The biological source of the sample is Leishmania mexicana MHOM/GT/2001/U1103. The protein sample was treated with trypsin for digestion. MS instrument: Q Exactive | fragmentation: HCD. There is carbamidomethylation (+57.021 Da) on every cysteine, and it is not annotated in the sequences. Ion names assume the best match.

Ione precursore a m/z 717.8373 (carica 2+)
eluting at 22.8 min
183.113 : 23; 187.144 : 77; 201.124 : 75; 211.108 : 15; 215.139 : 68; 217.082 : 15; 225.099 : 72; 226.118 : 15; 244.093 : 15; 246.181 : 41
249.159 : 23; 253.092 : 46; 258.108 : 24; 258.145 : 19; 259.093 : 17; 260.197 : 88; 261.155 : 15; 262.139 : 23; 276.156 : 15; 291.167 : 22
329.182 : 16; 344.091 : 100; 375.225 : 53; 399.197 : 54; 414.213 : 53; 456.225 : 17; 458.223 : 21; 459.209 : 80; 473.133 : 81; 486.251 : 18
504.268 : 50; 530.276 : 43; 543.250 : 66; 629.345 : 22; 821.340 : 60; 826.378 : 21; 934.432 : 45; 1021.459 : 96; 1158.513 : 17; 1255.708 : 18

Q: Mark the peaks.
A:
| m/z | ion |
|---|---|
| 249.159 | a(2) |
| 262.139 | y(2) |
| 399.197 | y(3) |
| 414.213 | b(3) |
| 543.250 | y(5) |
| 821.340 | y(7) |
| 934.432 | y(8) |
| 1021.459 | y(9) |
| 1158.513 | y(10) |

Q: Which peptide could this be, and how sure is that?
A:
1. YLHSIYDGSHDK | very high